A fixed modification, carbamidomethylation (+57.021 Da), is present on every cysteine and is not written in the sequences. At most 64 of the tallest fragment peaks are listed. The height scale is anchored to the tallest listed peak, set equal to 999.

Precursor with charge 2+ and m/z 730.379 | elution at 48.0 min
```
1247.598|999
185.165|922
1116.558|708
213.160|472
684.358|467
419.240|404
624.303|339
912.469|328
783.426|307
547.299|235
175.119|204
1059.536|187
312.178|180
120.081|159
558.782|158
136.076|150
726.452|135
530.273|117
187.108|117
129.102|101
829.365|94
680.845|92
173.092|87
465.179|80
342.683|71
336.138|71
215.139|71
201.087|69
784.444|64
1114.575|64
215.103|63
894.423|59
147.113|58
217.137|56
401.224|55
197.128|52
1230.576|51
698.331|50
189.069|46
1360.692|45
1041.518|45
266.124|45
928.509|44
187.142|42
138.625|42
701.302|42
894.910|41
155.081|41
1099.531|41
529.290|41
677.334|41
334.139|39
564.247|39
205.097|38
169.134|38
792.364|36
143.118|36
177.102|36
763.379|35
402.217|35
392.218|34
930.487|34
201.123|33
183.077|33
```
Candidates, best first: {"VIMGFEVHQPFR": 0.99}
Monoisotopic mass: 1458.7442 Da
Share of listed intensity explained: 77%
Bond coverage: 10 of 11
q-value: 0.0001
Peak labels:
175.119  y1
419.240  y3
547.299  y4
684.358  y5
783.426  y6
392.218  y6 2+
912.469  y7
1059.536  y8
530.273  y8 2+
1116.558  y9
558.782  y9 2+
1247.598  y10
624.303  y10 2+
1360.692  y11
680.845  y11 2+
213.160  b2
401.224  b4
677.334  b6
1041.518  b9
402.217  y3-NH3
529.290  y4-H2O
1099.531  y9-NH3
1230.576  y10-NH3
185.165  a2
177.102  internal GF-CO
189.069  internal MG
205.097  internal GF
266.124  internal HQ
334.139  internal GFE
336.138  internal MGF
465.179  internal MGFE
120.081  F immonium

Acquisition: Conditions of this sample: organism: Metallosphaera javensis; material: whole cells; treatment: none (host monoculture). The peptides come from proteins digested with trypsin. Fragmentation by HCD; spectra measured on Orbitrap Exploris 480.